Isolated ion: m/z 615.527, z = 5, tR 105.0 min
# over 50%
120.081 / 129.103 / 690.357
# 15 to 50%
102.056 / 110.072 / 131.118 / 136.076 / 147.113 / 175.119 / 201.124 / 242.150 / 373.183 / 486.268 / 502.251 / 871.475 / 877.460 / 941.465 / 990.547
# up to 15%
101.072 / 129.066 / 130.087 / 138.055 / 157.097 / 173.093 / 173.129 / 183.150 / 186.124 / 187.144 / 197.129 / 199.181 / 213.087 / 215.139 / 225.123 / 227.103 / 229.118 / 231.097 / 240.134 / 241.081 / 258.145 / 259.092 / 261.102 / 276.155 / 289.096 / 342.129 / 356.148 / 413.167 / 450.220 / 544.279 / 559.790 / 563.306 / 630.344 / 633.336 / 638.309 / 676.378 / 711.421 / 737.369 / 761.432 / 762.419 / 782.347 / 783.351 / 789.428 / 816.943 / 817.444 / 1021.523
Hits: {"RTDIFGVEETAIGKKIGEEEIQKPEEK": "fairly high, 90%"}
Mods: none; Formula: C134H221N35O47; Calculated mass: 3072.5979 Da; Intensity explained: 52%; Cleavages seen: 10 of 26; Source protein: Splicing factor 3A subunit 1 (SF3A1, Q15459); Location: 473-499; Organism: Homo sapiens; Measured neutral mass: 3072.599 Da; Residues the ladder does not order: R1-D3, T10-Q22, P24-E25
Ions assigned: 147.113 is y1 +K, 276.155 is y2 +E, 502.251 is y4 +PE, 630.344 is y5 +K, 676.378 is y18 3+, 373.183 is b3 +RTD, 486.268 is b4 +I, 633.336 is b5 +F, 690.357 is b6 +G, 789.428 is b7 +V, 129.103 is y1-H2O, 130.087 is y1-NH3, 258.145 is y2-H2O, 761.432 is a7, 242.150 is int AIG, 356.148 is int PEE, 101.072 is imm(Q), 102.056 is imm(E), 120.081 is imm(F)

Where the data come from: Origin (species): Homo sapiens. Digestion protease: trypsin. Fragmentation = HCD.